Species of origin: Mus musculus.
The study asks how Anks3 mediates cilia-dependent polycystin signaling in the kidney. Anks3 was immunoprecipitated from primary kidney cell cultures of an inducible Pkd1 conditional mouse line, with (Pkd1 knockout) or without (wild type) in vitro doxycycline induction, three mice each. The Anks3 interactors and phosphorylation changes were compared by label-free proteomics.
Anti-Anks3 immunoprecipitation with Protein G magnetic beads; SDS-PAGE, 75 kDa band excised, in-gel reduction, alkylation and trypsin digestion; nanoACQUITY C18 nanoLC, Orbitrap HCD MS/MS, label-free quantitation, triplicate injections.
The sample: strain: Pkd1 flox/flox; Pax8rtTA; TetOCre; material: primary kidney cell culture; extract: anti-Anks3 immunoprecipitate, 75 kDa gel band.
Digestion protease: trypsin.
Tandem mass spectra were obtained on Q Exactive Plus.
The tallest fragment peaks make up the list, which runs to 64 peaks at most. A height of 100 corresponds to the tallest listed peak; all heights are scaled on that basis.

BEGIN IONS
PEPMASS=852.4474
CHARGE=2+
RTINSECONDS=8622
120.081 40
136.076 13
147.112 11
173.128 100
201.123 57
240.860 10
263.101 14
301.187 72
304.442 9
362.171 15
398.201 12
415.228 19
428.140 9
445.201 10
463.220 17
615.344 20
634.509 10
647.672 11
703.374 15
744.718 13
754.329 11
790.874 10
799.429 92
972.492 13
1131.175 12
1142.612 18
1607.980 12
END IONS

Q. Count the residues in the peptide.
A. It has 16 residues.

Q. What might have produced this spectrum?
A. TVFDVAVDELSLNPGK
Conf.: 99%
Could also be: none in contention

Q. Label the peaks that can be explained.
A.
F immonium	120.081
y1	147.112
a2	173.128
b2	201.123
int FD	263.101
y3	301.187
int VFD	362.171
y4-NH3	398.201
y4	415.228
b4-H2O	445.201
b4	463.220
y6	615.344
y9	972.492
y11	1142.612

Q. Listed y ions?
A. y1, y3, y4, y6, y9 and y11.

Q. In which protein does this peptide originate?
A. Hexokinase-2 (Hk2, O08528), residues 723 to 738.